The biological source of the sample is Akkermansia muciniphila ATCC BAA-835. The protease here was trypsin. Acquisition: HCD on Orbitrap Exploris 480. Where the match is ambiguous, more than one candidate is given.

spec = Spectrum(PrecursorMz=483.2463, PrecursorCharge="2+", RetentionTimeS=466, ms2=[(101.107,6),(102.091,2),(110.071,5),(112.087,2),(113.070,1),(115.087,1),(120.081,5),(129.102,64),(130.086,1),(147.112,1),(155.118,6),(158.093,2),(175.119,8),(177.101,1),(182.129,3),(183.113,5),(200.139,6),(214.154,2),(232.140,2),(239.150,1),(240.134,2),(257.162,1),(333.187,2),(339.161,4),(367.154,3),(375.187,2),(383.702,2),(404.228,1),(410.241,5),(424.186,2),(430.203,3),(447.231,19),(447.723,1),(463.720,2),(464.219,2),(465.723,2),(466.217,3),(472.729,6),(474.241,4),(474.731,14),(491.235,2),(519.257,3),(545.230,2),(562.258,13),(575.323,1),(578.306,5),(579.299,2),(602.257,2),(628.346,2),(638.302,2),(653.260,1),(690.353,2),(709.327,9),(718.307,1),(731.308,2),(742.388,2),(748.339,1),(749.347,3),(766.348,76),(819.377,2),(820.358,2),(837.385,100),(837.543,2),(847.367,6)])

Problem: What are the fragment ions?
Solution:
  175.119 y1
  232.140 y2
  333.187 y3
  447.231 y4
  562.258 y5
  709.327 y6
  766.348 y7
  837.385 y8
  200.139 b2
  257.162 b3
  404.228 b4
  519.257 b5
  158.093 y1-NH3
  430.203 y4-NH3
  545.230 y5-NH3
  748.339 y7-H2O
  819.377 y8-H2O
  820.358 y8-NH3
  182.129 b2-H2O
  183.113 b2-NH3
  239.150 b3-H2O
  240.134 b3-NH3
  101.107 a1
  474.241 prec-H2O²⁺
  474.731 prec-NH3²⁺
  112.087 imm. R-NH3
  120.081 imm. F

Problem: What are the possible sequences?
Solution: KAGFDNTGR
Estimated confidence: very high
Also possible: -

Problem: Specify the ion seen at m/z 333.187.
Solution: At m/z 333.187 the ion is y3, which denotes the last 3 residues (TGR), charge 1+.

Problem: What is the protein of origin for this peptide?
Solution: Type II toxin-antitoxin system HicA family toxin (Amuc_1362, B2UKR3), residues 14 to 22.

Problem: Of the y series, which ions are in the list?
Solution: y1, y2, y3, y4, y5, y6, y7 and y8.